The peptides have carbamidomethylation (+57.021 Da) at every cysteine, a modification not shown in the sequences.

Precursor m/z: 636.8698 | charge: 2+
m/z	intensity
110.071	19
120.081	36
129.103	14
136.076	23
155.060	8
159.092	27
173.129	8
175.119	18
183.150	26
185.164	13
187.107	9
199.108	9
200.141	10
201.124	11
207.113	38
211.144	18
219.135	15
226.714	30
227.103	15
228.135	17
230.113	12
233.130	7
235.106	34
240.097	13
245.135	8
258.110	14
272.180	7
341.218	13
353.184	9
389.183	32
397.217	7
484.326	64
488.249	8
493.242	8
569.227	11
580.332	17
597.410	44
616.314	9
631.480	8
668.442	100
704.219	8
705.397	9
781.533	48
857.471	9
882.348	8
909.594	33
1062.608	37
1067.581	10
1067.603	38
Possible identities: {"SFEQLALPVLR": "99%"}
PTMs: none | Formula: C59H97N15O16 | Calculated mass: 1271.7238 Da | Precursor error: +1.0 ppm | Intensity explained: 50% | Bond coverage: 7 of 10 | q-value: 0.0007 | From protein: Cancer-related nucleoside-triphosphatase (NTPCR, Q9BSD7)
What each peak is:
m/z 120.081: Imm-F
m/z 175.119: y1
m/z 183.150: internal LP-CO
m/z 207.113: a2
m/z 211.144: internal LP
m/z 230.113: internal EQ-CO
m/z 235.106: b2
m/z 240.097: internal EQ-H2O
m/z 258.110: internal EQ
m/z 484.326: y4
m/z 597.410: y5
m/z 668.442: y6
m/z 781.533: y7
m/z 909.594: y8

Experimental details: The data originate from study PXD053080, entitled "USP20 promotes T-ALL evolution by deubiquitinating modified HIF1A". The biological material was derived from Homo sapiens. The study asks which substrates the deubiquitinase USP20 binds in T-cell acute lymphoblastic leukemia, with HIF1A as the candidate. Proteins were cut into peptides with trypsin. MS instrument: Orbitrap Exploris 480. Fragment m/z values are singly charged equivalents where a charge could be assigned, and as recorded otherwise.